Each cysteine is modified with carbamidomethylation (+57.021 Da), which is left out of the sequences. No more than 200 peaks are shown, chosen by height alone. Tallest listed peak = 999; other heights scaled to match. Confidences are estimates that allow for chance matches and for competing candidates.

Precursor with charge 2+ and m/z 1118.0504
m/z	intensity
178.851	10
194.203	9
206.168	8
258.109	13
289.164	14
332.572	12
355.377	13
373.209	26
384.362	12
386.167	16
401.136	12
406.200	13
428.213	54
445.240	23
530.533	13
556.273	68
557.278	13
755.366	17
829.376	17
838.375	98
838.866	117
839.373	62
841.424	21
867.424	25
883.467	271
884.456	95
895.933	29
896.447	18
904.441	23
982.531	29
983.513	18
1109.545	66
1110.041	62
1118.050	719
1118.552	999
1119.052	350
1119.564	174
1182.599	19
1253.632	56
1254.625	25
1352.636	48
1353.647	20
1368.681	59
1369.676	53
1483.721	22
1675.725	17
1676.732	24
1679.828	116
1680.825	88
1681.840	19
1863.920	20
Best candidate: IGQEQPVDDAAEVPQREPEK - high, 90%
Formula: C94H151N27O36
Theoretical neutral mass: 2234.0815 Da
Error: +2.1 ppm
Explained intensity: 80%
Organism: Homo sapiens
Stretches of unproven order: I1-E4, P6-V7, A11-E12, P14-E17, P18-K20
Fragment annotation: 373.21 y3, 883.47 y7, 982.53 y8, 1182.60 y10, 1253.63 y11, 1368.68 y12, 1483.72 y13, 1679.83 y15, 904.44 y16^2, 428.21 b4, 556.27 b5, 867.42 b8, 1352.64 b13, 895.93 y16-NH3^2, 1109.55 p-NH3^2, 1118.05 p^2, 258.11 QE internal, 386.17 QEQ internal, 557.28 b5 13C, 1110.04 p-NH3^2 13C, 1118.55 p^2 13C, 1119.05 p^2 13C2, 1254.63 y11 13C, 1353.65 b13 13C, 1369.68 y12 13C, 1680.83 y15 13C, 1681.84 y15 13C2

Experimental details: The analysed material came from Homo sapiens. Fragmentation mode: HCD.